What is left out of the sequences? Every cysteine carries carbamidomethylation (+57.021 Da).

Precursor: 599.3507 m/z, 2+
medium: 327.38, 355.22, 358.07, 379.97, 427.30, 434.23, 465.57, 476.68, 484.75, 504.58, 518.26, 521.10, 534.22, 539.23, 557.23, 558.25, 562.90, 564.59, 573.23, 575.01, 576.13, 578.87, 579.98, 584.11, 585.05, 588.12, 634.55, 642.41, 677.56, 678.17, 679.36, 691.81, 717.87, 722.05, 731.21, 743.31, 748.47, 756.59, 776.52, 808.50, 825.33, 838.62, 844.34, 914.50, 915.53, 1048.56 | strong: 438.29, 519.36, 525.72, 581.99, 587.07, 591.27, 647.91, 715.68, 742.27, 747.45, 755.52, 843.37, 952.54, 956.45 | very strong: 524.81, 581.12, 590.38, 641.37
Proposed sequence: LGLATTPLANAR
Confidence: 0.99
Lower-ranked matches: none in contention
Modifications: none
Formula: C52H92N16O16
Calculated mass: 1196.6877 Da
Intensity explained: 31%
Cleavages seen: 6 of 11
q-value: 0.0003
Protein match: Tyrosinase copper-binding domain-containing protein (KP509_03G064800, A0A8T2V7L2)
Species: Ceratopteris richardii
Neutral mass: 1196.687 Da
Fragment matches: 590.38 -> precursor-H2O^2, 641.37 -> y6, 742.27 -> y7, 843.37 -> y8, 952.54 -> b10, 438.29 -> b5-H2O, 539.23 -> b6-H2O, 844.34 -> y8 M+1, 838.62 -> b9, 642.41 -> y6 M+1, 743.31 -> y7 M+1, 557.23 -> b6, 355.22 -> b4, 914.50 -> y9

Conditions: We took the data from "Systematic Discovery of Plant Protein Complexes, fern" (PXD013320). Sample from Ceratopteris richardii. Experimental condition: run type: fraction series; material: frond extract; extract: native extract, size exclusion chromatography. For digestion, trypsin was used. Source instrument: Orbitrap Fusion. The fragment scans are low resolution (about ±0.5 m/z).